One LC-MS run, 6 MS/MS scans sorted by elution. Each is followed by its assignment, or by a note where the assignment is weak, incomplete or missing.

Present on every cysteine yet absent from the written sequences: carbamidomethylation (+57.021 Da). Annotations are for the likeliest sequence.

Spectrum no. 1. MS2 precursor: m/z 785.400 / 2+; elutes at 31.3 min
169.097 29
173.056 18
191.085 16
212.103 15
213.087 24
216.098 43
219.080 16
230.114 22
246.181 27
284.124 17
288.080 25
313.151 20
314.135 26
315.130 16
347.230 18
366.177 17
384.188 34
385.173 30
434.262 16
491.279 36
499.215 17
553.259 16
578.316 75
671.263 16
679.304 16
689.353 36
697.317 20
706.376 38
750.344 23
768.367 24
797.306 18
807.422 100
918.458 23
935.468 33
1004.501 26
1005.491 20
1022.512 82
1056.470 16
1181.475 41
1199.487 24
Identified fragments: none
Sequence: no reliable match

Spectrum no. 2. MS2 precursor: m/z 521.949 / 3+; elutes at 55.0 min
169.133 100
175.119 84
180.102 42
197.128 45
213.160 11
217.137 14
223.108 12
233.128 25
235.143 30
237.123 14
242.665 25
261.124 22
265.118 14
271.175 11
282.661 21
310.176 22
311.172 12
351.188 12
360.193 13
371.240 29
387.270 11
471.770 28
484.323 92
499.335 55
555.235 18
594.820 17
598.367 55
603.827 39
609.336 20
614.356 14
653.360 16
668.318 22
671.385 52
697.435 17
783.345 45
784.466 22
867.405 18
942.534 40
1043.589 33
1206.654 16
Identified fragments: 175.119 [y1+ +R], 387.270 [y3+ +VL], 484.323 [y4+ +P], 242.665 [y4++], 598.367 [y5+ +N], 697.435 [y6+ +V], 867.405 [b8+], 271.175 [y2-NH3+], 223.108 [a2+], 311.172 [int(VNP)]
Sequence: YSKCLGSAVNPVLR
Est. probability: 90%

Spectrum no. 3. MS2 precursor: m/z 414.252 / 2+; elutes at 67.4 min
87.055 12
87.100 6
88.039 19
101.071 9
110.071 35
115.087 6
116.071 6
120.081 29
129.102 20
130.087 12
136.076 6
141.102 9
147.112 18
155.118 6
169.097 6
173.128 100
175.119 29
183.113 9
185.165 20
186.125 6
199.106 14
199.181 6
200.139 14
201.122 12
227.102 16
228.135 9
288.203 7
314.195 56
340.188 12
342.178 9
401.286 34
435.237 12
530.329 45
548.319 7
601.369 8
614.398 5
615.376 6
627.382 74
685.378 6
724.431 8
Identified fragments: 175.119 [y1+ +R], 288.203 [y2+ +I], 401.286 [y3+ +L], 530.329 [y4+ +E], 627.382 [y5+ +P], 314.195 [y5++], 201.122 [b2+ +SL], 183.113 [b2-H2O+], 173.128 [a2+], 199.106 [int(PE-CO)], 227.102 [int(PE)], 340.188 [int(LPE)]
Sequence: SLPELIR
Est. probability: 60%
Alternative assignments: SLPEIIR (30%)

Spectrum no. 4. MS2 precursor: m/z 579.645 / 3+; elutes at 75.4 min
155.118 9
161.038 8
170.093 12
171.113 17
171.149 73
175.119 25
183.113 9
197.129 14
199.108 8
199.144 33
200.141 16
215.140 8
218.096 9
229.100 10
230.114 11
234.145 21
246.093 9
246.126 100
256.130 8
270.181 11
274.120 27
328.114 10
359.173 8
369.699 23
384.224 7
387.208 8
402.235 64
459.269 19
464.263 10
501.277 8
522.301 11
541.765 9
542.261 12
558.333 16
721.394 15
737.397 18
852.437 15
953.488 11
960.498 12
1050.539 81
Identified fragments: none
Sequence: unidentified

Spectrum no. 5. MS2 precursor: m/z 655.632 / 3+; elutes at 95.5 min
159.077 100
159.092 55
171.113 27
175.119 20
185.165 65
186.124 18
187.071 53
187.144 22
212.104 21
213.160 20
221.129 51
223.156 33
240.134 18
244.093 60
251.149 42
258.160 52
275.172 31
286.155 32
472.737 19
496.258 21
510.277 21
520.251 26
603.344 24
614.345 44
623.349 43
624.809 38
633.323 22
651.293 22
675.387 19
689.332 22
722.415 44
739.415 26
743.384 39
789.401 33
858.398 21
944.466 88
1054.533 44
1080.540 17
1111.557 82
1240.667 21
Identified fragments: 496.258 [y4+], 633.323 [y5+ +H], 944.466 [y8+ +PVD], 472.737 [y8++], 286.155 [b2+ +VW], 258.160 [a2+], 159.092 [immonium W]
Sequence: VWTFDENEPVDHAMFK
Est. probability: 75%

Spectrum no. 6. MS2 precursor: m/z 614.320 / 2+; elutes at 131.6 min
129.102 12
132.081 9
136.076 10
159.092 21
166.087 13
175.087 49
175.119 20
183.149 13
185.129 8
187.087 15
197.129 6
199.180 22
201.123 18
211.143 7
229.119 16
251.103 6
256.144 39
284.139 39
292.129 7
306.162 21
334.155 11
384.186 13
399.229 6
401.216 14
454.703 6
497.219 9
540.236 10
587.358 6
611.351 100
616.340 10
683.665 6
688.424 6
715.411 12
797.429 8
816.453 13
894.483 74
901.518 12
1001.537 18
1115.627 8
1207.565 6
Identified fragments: 175.119 [y1+ +R], 401.216 [y3+ +PE], 611.351 [y5+ +PL], 797.429 [y6+ +W], 894.483 [y7+ +P], 334.155 [b2+ +FW], 384.186 [y3-NH3+], 306.162 [a2+], 183.149 [int(PL-CO)], 211.143 [int(PL)], 256.144 [int(WP-CO)], 284.139 [int(WP)], 159.092 [immonium W]
Sequence: FWPWPLPER
Est. probability: 95%

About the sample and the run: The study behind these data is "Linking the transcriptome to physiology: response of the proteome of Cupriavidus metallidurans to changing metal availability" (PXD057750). Organism: Cupriavidus metallidurans CH34. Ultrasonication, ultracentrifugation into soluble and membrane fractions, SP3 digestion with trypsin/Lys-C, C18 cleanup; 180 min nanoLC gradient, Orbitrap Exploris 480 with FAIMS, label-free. Conditions of this sample: medium: Tris-buffered mineral salt medium with sodium gluconate. Protease for the digest: trypsin. MS2 spectra: HCD, acquired on Orbitrap Exploris 480.